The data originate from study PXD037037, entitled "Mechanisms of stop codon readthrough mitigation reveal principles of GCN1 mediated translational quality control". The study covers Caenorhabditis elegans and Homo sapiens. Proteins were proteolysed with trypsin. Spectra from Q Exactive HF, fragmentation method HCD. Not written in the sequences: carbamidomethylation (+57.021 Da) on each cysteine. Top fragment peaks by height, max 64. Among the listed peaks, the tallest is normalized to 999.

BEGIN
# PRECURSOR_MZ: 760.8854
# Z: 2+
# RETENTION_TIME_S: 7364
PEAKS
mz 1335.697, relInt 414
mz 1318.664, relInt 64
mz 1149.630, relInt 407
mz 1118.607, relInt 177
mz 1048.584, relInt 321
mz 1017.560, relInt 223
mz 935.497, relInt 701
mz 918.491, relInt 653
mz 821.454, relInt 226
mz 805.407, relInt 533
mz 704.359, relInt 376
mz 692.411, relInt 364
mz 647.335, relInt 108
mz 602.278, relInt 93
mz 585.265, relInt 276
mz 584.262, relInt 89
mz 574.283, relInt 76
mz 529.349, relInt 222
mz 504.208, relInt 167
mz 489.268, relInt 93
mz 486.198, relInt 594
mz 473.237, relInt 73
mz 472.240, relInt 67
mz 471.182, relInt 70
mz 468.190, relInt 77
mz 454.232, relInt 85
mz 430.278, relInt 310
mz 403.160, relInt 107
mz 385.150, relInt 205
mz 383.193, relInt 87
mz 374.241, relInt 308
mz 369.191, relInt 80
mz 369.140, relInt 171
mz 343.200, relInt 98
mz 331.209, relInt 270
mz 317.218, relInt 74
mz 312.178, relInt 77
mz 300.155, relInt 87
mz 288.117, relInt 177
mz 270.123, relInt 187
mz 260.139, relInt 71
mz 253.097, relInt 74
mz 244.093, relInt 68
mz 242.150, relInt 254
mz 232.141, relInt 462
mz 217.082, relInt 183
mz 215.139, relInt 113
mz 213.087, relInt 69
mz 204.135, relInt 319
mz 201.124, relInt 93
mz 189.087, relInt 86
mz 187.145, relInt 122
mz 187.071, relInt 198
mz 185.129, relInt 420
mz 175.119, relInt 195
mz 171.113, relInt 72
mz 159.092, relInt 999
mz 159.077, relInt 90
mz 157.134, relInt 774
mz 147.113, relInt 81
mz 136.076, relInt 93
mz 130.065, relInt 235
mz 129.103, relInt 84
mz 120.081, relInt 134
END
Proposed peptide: DTWTVITGGTDGIGK
ID confidence: 99%
Modified residues: none | Elemental formula: C66H105N17O24 | Monoisotopic mass: 1519.7518 Da | Explained intensity: 41% | Source protein: Uncharacterized oxidoreductase dhs-27 (dhs-27, Q11177) | Organism: Caenorhabditis elegans
Annotated peaks: y1-H2O = 129.103 | y1 = 147.113 | immonium W = 159.092 | a2 = 189.087 | y2 = 204.135 | b2 = 217.082 | y3 = 317.218 | y4 = 374.241 | b3-H2O = 385.150 | b3 = 403.160 | y5-NH3 = 472.240 | b4-H2O = 486.198 | y5 = 489.268 | b4 = 504.208 | b5-H2O = 585.265 | y7 = 647.335 | y8 = 704.359 | y9 = 805.407 | y10 = 918.491 | y11 = 1017.560 | y12 = 1118.607
Looks chimeric with: ALGETLNEYVVVGR (2+, m/z 760.41): y1 = 175.119 | b2 = 185.129 | y2 = 232.141 | b3 = 242.150 | y3 = 331.209 | y4 = 430.278 | y5 = 529.349 | y6 = 692.411 | y7 = 821.454 | y8 = 935.497 | y9 = 1048.584 | y10 = 1149.630 | y12 = 1335.697